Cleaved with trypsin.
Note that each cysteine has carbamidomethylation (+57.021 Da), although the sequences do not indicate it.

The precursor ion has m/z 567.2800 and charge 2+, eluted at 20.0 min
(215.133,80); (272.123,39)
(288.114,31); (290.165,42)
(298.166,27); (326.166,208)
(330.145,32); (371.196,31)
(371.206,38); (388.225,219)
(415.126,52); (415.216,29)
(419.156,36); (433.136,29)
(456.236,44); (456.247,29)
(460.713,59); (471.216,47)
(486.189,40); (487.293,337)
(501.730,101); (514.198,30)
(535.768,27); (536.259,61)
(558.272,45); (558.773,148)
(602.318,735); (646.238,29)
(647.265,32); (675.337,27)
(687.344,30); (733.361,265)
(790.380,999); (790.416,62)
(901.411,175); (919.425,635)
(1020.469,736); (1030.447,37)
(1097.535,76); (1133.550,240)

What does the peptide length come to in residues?
Residue count: 10.

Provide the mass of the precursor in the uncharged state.
Neutral mass: 1132.545 Da; formula: (m/z − 1.00728) × 2.

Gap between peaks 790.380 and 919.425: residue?
The distance between the peaks is 129.045, which fits the residue mass of glutamate (E), 129.043.

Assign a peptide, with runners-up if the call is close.
ITEGMDVVNR
Posterior probability: 99%

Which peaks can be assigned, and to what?
388.225,y3
487.293,y4
602.318,y5
733.361,y6
790.380,y7
919.425,y8
1020.469,y9
215.133,b2
647.265,b6
371.206,y3-NH3
901.411,y8-H2O
501.730,y9-H2O^2
326.166,b3-H2O
558.272,p-H2O^2
558.773,p-NH3^2
1133.550,p
419.156,internal TEGM
433.136,internal EGMD

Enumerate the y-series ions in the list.
y3, y4, y5, y6, y7, y8 and y9.

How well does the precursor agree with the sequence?
The calculated m/z is 567.2846, so the error is -8.1 ppm.

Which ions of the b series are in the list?
b2 and b6.